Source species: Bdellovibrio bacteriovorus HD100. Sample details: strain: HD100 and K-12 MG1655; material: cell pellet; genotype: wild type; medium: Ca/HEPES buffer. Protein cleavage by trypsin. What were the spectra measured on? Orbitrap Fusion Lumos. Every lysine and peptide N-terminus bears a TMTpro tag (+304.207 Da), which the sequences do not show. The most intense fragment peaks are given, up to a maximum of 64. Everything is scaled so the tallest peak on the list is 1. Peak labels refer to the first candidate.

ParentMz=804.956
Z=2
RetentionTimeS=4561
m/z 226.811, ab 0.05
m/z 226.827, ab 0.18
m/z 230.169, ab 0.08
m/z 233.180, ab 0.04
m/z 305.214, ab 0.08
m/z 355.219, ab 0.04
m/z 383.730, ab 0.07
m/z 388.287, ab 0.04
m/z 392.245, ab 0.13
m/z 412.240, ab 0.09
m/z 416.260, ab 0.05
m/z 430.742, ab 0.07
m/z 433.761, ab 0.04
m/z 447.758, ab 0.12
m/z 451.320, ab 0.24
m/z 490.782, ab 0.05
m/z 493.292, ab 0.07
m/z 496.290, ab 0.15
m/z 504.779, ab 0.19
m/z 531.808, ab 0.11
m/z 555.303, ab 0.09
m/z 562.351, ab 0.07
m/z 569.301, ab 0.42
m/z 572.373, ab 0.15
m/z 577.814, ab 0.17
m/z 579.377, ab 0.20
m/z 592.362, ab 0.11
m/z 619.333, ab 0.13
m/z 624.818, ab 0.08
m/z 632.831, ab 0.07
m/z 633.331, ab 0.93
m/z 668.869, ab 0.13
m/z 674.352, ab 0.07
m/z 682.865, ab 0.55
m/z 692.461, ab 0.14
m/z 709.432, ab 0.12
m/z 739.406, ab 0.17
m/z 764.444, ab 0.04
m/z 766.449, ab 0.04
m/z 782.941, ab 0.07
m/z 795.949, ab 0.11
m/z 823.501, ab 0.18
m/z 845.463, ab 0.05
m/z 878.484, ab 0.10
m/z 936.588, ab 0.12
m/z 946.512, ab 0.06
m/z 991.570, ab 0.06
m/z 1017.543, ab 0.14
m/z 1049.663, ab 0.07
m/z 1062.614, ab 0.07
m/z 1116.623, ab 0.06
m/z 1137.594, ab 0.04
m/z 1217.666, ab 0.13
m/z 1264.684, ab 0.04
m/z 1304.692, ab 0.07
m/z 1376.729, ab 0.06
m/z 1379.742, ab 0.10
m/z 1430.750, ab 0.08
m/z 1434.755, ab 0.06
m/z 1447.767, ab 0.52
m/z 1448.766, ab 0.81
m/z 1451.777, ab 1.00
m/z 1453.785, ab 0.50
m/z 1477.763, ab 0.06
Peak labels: intact tag at 305.214; b1 at 392.245; y4 at 416.260; b2 at 493.292; b3 at 592.362; b5 at 764.444; p-H2O++ at 795.949; y8 at 845.463; b6 at 878.484; y9 at 946.512; b7 at 991.570; y10 at 1017.543; b8 at 1062.614; y11 at 1116.623; y12 at 1217.666; b10 at 1264.684
Candidate: STVATNLAMALGR - fairly confident, 90%
Modified residues: only the fixed ones
Molecular formula: C62[13C]7H122N18[15N]2O21S
Calculated monoisotopic mass: 1607.8990 Da
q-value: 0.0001
Source protein: Iron-sulfur cluster carrier protein (mrp, Q6MNU8)
Taxon: Bdellovibrio bacteriovorus
Neutral mass: 1607.897 Da
Stretches of unproven order: L11-R13